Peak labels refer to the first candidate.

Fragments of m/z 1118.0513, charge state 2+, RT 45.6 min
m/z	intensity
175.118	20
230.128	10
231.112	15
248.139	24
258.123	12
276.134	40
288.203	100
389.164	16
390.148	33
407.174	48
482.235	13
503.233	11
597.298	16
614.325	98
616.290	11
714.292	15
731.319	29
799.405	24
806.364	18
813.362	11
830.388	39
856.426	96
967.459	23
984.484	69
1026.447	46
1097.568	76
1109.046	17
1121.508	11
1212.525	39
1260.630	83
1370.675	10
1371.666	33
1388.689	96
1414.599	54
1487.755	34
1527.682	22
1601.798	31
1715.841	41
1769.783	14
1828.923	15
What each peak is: y(1) +R 175.118; y(2) +L 288.203; y(5) +PND 614.325; y(7) +GQ 799.405; y(8) +G 856.426; y(9) +Q 984.484; y(10) +L 1097.568; y(11) +Y 1260.630; y(12) +Q 1388.689; y(13) +V 1487.755; y(14) +N 1601.798; y(15) +N 1715.841; y(16) +L 1828.923; b(2) +QF 276.134; b(3) +M 407.174; y(5)-NH3 597.298; y(9)-NH3 967.459; y(12)-H2O 1370.675; y(12)-NH3 1371.666; b(2)-H2O 258.123; b(3)-H2O 389.164; b(3)-NH3 390.148; b(4)-NH3 503.233; b(5)-H2O 616.290; b(6)-NH3 731.319; b(7)-NH3 830.388; b(9)-NH3 1121.508; a(2) 248.139; parent-H2O++ 1109.046
Candidate: QFMLNNVQYLQGGQPNDLR (confidence 99%)
Mods: none | Theoretical neutral mass: 2234.0902 Da | Bond coverage: 14 of 18 | Observed mass: 2234.088 Da

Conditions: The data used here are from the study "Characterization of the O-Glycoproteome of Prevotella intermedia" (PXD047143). The sample was prepared from Prevotella intermedia ATCC 25611 = DSM 20706. For digestion, trypsin was used. Measured on Orbitrap Fusion Lumos.